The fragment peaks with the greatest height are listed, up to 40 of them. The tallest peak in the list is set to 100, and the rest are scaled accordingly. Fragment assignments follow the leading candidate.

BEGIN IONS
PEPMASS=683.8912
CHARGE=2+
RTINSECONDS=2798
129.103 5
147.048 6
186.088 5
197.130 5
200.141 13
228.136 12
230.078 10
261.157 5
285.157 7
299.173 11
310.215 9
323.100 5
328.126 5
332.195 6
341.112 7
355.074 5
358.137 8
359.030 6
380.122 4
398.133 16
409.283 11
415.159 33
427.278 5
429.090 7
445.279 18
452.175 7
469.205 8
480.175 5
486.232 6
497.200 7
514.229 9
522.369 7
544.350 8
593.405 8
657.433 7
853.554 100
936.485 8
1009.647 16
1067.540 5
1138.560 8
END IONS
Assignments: 129.103 [y1-H2O] | 186.088 [int QG] | 197.130 [int VP] | 230.078 [b2] | 261.157 [y2] | 285.157 [int QGV] | 299.173 [int LAN] | 310.215 [int PVL] | 332.195 [y3] | 341.112 [b3-NH3] | 358.137 [b3] | 398.133 [b4-NH3] | 409.283 [int VPVL] | 415.159 [b4] | 427.278 [y8++] | 445.279 [y4] | 486.232 [a5] | 497.200 [b5-NH3] | 514.229 [b5] | 522.369 [int PVLVL] | 544.350 [y5] | 593.405 [int PVLVLA] | 657.433 [y6] | 853.554 [y8] | 1009.647 [y10]
Sequence: DNQGVPVLVLANK (0.99)
Modified residues: none | Elemental formula: C60H103N17O19 | Neutral mass: 1365.768 Da | Order taken from the database: D1-N2, P6-V7, N12-K13

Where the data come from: Derived from Homo sapiens. Fragmentation = HCD.